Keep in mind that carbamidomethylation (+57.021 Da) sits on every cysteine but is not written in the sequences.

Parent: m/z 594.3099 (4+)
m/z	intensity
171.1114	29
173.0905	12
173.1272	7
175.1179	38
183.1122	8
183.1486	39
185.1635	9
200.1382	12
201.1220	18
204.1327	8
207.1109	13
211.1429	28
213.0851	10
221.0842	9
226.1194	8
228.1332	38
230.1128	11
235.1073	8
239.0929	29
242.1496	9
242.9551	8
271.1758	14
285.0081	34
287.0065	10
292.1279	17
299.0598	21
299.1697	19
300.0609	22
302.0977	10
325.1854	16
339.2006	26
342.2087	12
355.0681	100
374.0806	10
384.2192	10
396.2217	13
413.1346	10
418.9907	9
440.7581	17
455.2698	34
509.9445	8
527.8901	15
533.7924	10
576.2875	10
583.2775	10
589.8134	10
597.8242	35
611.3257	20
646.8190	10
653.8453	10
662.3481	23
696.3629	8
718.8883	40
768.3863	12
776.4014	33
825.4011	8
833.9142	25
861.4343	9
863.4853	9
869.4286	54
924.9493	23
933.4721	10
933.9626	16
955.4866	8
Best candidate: AVGAPLQADDLEQWIGELHRR
Confidence: 99%
Molecular formula: C104H164N32O32; Monoisotopic mass: 2373.2189 Da; Error: -3.6 ppm; Backbone bonds with an ion: 16 of 20; Source protein: Putative polysaccharide biosynthesis protein EpsC (epsC, A0A0K2GFY8); Location: 584-604; Protein's organism: Nitrospira moscoviensis; Residues the ladder does not order: G16-R20
Fragment assignments: 869.4286 is y14^2; 718.8883 is y11^2; 183.1486 is PL-CO internal; 228.1332 is b3; 175.1179 is y1; 597.8242 is y9^2; 776.4014 is y12^2; 171.1114 is b2; 211.1429 is PL internal; 339.2006 is PLQ internal; 833.9142 is y13^2; 662.3481 is y10^2; 924.9493 is y15-NH3^2; 299.1697 is b4; 440.7581 is y7^2; 325.1854 is VGAP internal; 271.1758 is a4; 396.2217 is b5; 200.1382 is a3; 768.3863 is y20^3; 933.4721 is y15^2; 384.2192 is y6^2; 533.7924 is y8^2; 302.0977 is ADD internal; 589.8134 is prec-H2O^4; 242.1496 is LQ internal; 863.4853 is y7-NH3; 226.1194 is GAP internal; 825.4011 is y13-NH3^2

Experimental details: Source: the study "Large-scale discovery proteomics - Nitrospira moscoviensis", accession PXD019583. The sample was obtained from Nitrospira moscoviensis. Experimental condition: run type: fraction series; strain: M-1; genome: NZ_CP011801.1; material: cells; medium: NOB mineral salts medium with nitrite; setting: membrane bioreactor, steady state; extract: soluble protein fraction, high pH reversed-phase fractionated; fraction: high pH fraction 6. The peptides result from digestion with trypsin. The measurements were made on Q Exactive.